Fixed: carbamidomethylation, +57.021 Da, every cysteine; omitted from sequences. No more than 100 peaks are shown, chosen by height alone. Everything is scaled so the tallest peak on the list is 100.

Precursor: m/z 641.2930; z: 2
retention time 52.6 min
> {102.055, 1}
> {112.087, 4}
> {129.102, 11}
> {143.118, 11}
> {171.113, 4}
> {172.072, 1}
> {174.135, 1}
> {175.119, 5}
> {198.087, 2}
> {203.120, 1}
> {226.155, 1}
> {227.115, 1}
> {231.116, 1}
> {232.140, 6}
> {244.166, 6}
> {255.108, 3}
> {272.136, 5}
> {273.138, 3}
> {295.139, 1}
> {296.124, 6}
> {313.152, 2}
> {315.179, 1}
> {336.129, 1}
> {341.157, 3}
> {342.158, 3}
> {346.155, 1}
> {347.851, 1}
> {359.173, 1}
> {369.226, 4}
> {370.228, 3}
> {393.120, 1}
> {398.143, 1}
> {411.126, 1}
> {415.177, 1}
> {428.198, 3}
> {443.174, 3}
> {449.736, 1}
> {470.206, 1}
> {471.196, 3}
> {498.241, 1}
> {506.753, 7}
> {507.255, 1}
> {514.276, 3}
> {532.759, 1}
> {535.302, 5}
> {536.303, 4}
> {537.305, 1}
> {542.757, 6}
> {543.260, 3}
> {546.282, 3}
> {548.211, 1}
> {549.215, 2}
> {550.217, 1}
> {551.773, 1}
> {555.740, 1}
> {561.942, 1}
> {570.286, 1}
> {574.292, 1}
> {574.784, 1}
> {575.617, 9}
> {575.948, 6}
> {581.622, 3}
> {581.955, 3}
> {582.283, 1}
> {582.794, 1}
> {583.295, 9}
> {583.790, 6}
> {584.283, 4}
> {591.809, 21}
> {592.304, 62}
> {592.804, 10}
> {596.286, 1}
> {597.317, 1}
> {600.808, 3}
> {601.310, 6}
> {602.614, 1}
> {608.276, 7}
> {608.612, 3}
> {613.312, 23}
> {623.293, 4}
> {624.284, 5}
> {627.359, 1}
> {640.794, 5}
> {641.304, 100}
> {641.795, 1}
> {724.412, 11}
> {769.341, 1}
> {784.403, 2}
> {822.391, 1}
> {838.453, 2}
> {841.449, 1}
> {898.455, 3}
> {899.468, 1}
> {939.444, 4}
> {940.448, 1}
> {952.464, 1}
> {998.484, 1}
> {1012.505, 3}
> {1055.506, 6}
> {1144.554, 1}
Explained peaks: 112.087 = immonium R-NH3, 175.119 = y1, 232.140 = y2, 315.179 = y3-H3PO4, 346.155 = b3, 443.174 = b4-NH3, 514.276 = y5-H3PO4, 592.304 = parent-H3PO4++, 592.804 = parent-H3PO4++ isotope, 627.359 = y6-H3PO4, 724.412 = y7-H3PO4, 822.391 = y7, 838.453 = y8-H3PO4, 952.464 = b9-H3PO4, 998.484 = y9-H3PO4, 1055.506 = y10-H3PO4
Peptide: KGCNPLAQT[Phospho]GR, probability 99%
Formula: C48H85N18O19PS
Calculated monoisotopic mass: 1280.5697 Da
Error: +1.4 ppm
Share of listed intensity explained: 24%
Bond coverage: 4 of 10
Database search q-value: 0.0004
Protein: Rhophilin-2 (RHPN2, Q8IUC4)
Location: 23-33
Protein's organism: Homo sapiens
Precursor neutral mass: 1280.571 Da
Order not fixed by the main ion series: K1-C3, P5-T9

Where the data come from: Species of origin: Homo sapiens. Phosphoproteomics of human multiple myeloma cell lines to study RAS-related signaling. Here two lines, MM.1S and AMO-1, are profiled in three biological replicates each, label-free. Sample conditions: health: multiple myeloma; strain: MM.1S; extract: phosphopeptide enrichment (Fe3+-IMAC). Proteolytic enzyme: trypsin. The fragmentation method was HCD, and the measurements were made on Q Exactive Plus.